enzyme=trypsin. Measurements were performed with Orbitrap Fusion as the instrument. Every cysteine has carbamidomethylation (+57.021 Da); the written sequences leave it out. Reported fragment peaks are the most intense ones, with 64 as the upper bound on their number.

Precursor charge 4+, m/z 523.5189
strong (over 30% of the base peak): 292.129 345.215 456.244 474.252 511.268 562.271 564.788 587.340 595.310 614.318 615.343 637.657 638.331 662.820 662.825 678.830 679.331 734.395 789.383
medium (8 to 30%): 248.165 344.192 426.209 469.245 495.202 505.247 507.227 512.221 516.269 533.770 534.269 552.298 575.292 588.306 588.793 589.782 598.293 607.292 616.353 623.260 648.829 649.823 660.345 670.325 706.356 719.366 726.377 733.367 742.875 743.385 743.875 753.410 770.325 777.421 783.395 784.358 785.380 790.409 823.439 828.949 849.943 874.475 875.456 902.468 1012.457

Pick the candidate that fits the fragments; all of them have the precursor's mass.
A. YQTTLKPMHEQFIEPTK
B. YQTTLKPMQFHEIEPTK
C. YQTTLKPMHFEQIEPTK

The answer is YQTTLKPMHEQFIEPTK, option A. Matching the b and y ions to the spectrum gives 11 for A, 9 for B and 9 for C.

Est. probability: 99%
Fragment matches: y2 248.165, b2 292.129, y3 345.215, y4-H2O 456.244, y4 474.252, internal PMHE 495.202, y9++ 564.788, y5 587.340, internal PMHEQ 623.260, b11-H2O++ 670.325, y11++ 678.830, b11++ 679.331, y6 734.395, y12++ 742.875, b12-H2O++ 743.875, internal PMHEQF 770.325, y13-H2O++ 790.409, y14++ 849.943